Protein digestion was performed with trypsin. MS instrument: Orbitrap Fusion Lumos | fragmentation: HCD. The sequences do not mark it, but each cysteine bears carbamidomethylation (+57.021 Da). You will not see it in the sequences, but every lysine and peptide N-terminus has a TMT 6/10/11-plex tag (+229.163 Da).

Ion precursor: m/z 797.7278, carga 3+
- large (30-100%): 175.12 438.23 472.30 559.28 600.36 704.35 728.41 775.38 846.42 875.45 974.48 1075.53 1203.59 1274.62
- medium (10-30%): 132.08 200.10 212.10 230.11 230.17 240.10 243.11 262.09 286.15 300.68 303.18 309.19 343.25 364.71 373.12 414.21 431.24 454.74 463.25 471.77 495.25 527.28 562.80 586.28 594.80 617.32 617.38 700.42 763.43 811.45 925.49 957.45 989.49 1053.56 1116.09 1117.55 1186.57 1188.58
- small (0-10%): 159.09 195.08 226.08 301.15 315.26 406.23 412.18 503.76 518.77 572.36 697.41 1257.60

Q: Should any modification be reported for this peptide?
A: Yes. Mods: oxidation on M5.

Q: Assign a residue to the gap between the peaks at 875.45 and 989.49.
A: The gap equals 114.04 and corresponds to asparagine (N), which has a residue mass of 114.04.

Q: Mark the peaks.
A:
m/z 175.12: y_1 +R
m/z 303.18: y_2 +Q
m/z 431.24: y_3 +Q
m/z 617.32: y_4 +W
m/z 704.35: y_5 +S
m/z 775.38: y_6 +A
m/z 846.42: y_7 +A
m/z 974.48: y_8 +Q
m/z 1075.53: y_9 +T
m/z 1203.59: y_10 +Q
m/z 1274.62: y_11 +A
m/z 343.25: b_1 +I
m/z 472.30: b_2 +E
m/z 600.36: b_3 +Q
m/z 728.41: b_4 +Q
m/z 875.45: b_5 +M(+15.99)
m/z 989.49: b_6 +N
m/z 1117.55: b_7 +Q
m/z 1188.58: b_8 +A
m/z 286.15: y_2-NH3
m/z 414.21: y_3-NH3
m/z 957.45: y_8-NH3
m/z 1186.57: y_10-NH3
m/z 1257.60: y_11-NH3
m/z 811.45: b_5-CH4SO
m/z 925.49: b_6-CH4SO
m/z 1053.56: b_7-CH4SO
m/z 315.26: a_1
m/z 572.36: a_3
m/z 700.42: a_4
m/z 200.10: QA internal
m/z 212.10: QT-H2O internal
m/z 230.11: QT internal
m/z 243.11: NQ internal
m/z 262.09: M(+15.99)N internal
m/z 301.15: AQT internal
m/z 159.09: immonium W
m/z 230.17: cleaved tag

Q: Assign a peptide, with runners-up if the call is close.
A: IEQQM(+15.99)NQAQTQAASWQQR - 99%